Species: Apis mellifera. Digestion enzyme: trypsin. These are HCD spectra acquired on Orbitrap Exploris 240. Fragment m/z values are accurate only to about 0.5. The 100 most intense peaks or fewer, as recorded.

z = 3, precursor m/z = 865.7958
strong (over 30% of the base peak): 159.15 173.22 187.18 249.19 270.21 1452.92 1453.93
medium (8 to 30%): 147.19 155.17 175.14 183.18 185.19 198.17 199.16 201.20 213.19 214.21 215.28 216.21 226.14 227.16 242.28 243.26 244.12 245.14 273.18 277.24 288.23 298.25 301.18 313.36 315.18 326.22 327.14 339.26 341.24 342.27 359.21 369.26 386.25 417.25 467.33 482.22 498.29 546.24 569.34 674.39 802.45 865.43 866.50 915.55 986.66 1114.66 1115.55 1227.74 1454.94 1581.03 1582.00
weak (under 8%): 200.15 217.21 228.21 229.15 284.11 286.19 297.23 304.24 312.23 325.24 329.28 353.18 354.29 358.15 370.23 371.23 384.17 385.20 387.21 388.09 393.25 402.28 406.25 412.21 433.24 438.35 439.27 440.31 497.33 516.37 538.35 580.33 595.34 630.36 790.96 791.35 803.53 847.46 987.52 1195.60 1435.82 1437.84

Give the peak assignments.
y1 = 175.14; y2 = 304.24; y3 = 417.25; y4 = 546.24; y5 = 674.39; y6 = 802.45; y7 = 915.55; y8 = 986.66; y9 = 1114.66; y10 = 1227.74; y12 = 1452.92; y13 = 1581.03; y13^2+ = 790.96; y14^2+ = 847.46; b2 = 187.18; b3 = 288.23; b6 = 630.36; y2-H2O = 286.19; y12-NH3 = 1435.82; b3-H2O = 270.21; b4-H2O = 369.26; a2 = 159.15; b4-H2O iso1 = 370.23; y6 iso1 = 803.53; y8 iso1 = 987.52; y9 iso1 = 1115.55; y12 iso1 = 1453.93

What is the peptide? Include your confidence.
#1 SVTVNEGSQLKPQIQAIQQEIER (almost certain)

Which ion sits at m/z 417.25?
At m/z 417.25 the ion is y3, which denotes the last 3 residues (IER), charge 1+.